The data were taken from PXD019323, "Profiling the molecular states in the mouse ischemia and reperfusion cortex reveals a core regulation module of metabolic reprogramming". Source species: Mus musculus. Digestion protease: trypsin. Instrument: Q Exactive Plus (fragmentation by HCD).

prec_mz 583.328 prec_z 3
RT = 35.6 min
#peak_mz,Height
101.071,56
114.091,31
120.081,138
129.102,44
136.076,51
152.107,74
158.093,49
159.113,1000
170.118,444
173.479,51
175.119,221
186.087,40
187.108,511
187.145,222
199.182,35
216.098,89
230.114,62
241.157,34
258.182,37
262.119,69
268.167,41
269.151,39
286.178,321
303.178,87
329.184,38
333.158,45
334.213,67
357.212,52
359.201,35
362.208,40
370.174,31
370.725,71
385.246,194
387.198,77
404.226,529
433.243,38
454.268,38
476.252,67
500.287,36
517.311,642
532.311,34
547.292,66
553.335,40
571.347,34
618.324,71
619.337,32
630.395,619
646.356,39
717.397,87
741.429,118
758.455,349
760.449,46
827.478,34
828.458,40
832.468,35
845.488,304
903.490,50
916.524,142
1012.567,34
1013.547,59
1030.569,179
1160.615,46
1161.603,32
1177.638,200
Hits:
1) SVVAK(+86.04)FNASQLITQR - fairly confident
Chemical formula: C77H130N22O24; Calculated mass: 1746.9628 Da; Bond coverage: 13 of 14; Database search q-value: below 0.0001; Protein: Prohibitin-2 (Phb2, O35129); Taxon: Mus musculus; Measured neutral mass: 1746.962 Da; Order not shown by the fragments: S1-V2
Fragment assignments:
mz,ion
159.113,a2
517.311,y4
630.395,y5
404.226,y3
187.108,b2
758.455,y6
286.178,b3
845.488,y7
175.119,y1
1177.638,y10
385.246,internal-VAK(+86.04)
1030.569,y9
916.524,y8
120.081,Imm-F
741.429,y6-NH3
216.098,internal-SQ
303.178,y2
387.198,y3-NH3
370.725,y6-H2O++
262.119,internal-FN
334.213,internal-K(+86.04)F-CO
476.252,internal-K(+86.04)FN
547.292,internal-AK(+86.04)FN
230.114,internal-TQ
1013.547,y9-NH3
101.071,Imm-Q
357.212,b4
903.490,b8
158.093,y1-NH3
1160.615,y10-NH3
333.158,internal-FNA
268.167,b3-H2O
553.335,b5-H2O
828.458,y7-NH3
186.087,internal-NA
362.208,internal-K(+86.04)F
433.243,internal-AK(+86.04)F
329.184,internal-SQL
258.182,a3
500.287,y4-NH3
832.468,b7
571.347,b5
827.478,y7-H2O
1012.567,y9-H2O
532.311,internal-VAK(+86.04)F